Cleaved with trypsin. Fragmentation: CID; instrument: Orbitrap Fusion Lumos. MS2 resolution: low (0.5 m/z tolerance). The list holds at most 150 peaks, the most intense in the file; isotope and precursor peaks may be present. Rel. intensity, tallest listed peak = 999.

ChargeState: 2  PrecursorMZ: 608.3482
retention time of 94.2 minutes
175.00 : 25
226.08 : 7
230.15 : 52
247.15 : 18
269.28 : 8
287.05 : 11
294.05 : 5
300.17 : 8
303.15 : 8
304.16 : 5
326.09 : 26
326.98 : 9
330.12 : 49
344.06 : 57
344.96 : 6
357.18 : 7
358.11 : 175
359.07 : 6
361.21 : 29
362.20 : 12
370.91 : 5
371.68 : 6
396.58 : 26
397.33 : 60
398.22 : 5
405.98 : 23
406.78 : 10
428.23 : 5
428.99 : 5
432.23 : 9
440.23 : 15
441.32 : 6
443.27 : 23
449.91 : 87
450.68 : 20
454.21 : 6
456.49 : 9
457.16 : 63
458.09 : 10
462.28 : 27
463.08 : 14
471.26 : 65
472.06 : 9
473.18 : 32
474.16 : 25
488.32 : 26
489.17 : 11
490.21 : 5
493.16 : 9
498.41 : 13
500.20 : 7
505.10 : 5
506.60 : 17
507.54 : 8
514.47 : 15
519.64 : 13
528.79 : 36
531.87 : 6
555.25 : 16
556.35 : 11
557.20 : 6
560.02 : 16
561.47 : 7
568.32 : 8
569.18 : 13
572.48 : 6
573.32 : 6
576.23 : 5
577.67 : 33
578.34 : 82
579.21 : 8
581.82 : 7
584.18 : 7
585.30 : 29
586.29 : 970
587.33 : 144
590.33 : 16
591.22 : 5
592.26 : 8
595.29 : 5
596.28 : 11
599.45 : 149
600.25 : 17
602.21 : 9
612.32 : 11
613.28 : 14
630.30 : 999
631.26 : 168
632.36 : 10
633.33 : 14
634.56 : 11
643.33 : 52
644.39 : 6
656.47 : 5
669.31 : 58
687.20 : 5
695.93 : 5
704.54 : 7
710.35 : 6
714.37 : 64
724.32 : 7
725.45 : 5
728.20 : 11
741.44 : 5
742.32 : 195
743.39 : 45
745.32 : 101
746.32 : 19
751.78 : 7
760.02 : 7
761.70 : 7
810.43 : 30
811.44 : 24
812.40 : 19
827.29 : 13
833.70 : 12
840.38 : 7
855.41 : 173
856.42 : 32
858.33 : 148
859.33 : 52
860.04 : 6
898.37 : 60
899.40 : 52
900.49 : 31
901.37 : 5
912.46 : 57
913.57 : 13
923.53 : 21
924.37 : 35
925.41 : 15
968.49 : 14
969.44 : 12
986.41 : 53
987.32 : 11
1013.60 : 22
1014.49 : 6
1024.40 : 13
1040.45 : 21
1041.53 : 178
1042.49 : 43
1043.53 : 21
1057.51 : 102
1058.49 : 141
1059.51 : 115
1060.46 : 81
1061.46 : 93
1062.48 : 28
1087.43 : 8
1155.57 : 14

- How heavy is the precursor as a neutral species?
  Subtract 1.00728 from the m/z and multiply the result by 2: 1214.682 Da.

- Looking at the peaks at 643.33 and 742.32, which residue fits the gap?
  Measured gap 98.99 versus residue mass 99.07: a match to valine (V).

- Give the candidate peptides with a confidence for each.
  [TMT6plex]-QLDGVLGER
Conf.: confident, 99%

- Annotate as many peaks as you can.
  175.00 y1+ +R, 361.21 y3+ +GE, 630.30 y6+ +GVL, 745.32 y7+ +D, 858.33 y8+ +L, 358.11 b1+ +[TMT6plex]-Q, 471.26 b2+ +L, 586.29 b3+ +D, 643.33 b4+ +G, 742.32 b5+ +V, 855.41 b6+ +L, 912.46 b7+ +G, 1041.53 b8+ +E, 344.06 y3-NH3+, 457.16 y4-NH3+, 330.12 a1+, 443.27 a2+, 714.37 a5+, 1013.60 a8+, 599.45 precursor-H2O++, 359.07 b1+ 13C, 458.09 y4-NH3+ 13C, 472.06 b2+ 13C, 587.33 b3+ 13C, 631.26 y6+ 13C, 644.39 b4+ 13C, 743.39 b5+ 13C, 746.32 y7+ 13C, 856.42 b6+ 13C, 859.33 y8+ 13C, 913.57 b7+ 13C, 1042.49 b8+ 13C

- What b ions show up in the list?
  b1, b2, b3, b4, b5, b6, b7 and b8.

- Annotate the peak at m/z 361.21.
  Assignment for m/z 361.21: y3+, i.e. the last 3 residues (GER), charge 1+.